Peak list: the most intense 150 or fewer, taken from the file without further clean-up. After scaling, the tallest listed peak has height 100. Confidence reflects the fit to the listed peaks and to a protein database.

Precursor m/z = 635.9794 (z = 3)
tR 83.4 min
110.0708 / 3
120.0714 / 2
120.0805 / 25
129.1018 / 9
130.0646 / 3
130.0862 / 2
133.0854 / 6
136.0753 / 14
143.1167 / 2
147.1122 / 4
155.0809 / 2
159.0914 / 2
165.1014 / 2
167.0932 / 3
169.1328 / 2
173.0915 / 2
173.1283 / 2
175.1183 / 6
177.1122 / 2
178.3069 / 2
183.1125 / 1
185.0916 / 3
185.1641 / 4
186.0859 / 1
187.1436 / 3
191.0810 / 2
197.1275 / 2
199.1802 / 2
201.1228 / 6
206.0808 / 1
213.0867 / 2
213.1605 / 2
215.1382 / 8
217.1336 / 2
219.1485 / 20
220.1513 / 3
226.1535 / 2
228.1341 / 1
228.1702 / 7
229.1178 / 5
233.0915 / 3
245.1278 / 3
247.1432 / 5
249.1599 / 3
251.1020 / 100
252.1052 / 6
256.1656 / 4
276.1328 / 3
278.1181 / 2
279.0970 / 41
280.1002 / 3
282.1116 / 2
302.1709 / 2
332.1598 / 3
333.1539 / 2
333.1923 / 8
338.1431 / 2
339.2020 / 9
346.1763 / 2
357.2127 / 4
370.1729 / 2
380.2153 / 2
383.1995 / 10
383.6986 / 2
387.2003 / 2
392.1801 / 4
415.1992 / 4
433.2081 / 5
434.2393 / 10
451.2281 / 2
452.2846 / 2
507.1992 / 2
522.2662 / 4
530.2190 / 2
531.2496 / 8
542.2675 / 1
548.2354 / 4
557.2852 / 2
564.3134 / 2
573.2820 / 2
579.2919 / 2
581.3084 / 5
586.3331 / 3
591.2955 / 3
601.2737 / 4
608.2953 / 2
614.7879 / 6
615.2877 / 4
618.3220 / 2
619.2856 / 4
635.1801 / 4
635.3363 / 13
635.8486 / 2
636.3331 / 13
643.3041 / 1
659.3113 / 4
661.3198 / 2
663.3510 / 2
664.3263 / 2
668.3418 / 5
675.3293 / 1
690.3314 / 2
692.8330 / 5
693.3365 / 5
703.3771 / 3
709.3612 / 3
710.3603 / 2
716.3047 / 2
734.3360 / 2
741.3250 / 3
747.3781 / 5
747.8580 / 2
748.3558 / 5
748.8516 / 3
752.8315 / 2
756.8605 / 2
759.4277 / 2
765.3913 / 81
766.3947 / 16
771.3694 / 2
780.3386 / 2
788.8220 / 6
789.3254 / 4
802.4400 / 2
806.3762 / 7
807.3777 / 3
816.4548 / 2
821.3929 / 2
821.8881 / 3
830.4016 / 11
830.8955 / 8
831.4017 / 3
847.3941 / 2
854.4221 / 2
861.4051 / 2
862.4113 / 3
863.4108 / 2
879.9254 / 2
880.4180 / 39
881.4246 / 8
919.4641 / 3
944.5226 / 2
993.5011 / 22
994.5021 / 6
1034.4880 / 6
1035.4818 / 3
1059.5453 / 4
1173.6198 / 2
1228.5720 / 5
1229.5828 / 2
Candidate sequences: {"FVFQGVH[Carbamidomethyl]DIFQGSPDR": "90%"}
PTMs: carbamidomethylation on H7 | Formula: C87H124N24O25 | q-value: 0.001
Fragment ions:
175.1183,y1
387.2003,y3
531.2496,y5
659.3113,y6
806.3762,y7
919.4641,y8
1034.4880,y9
1228.5720,y10
614.7879,y10^2
664.3263,y11^2
692.8330,y12^2
756.8605,y13^2
830.4016,y14^2
879.9254,y15^2
247.1432,b2
522.2662,b4
579.2919,b5
370.1729,y3-17
451.2281,y8-18^2
747.8580,y13-18^2
748.3558,y13-17^2
821.3929,y14-18^2
821.8881,y14-17^2
854.4221,b7-18
542.2675,b9-17^2
219.1485,a2
333.1539,int. FQG
110.0708,immonium H
120.0805,immonium F
220.1513,a2 M+1
615.2877,y10^2 M+1
693.3365,y12^2 M+1
748.8516,y13-17^2 M+1
807.3777,y7 M+1
1229.5828,y10 M+1

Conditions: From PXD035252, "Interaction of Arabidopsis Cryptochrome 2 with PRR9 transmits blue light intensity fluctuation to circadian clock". Taxonomy: Arabidopsis thaliana. Sample conditions: genotype: PRR9:PRR9-GFP transgenic; material: seedlings; treatment: blue light 40 µmol m-2 s-1; time: 5 h blue light from ZT0 (ZT5); medium: MS medium with 3% sucrose; extract: GFP-Trap immunoprecipitation of PRR9-GFP, on-bead trypsin digest. Proteins were cut into peptides with trypsin. Instrument used: Orbitrap Fusion Lumos. Fragmentation used: HCD.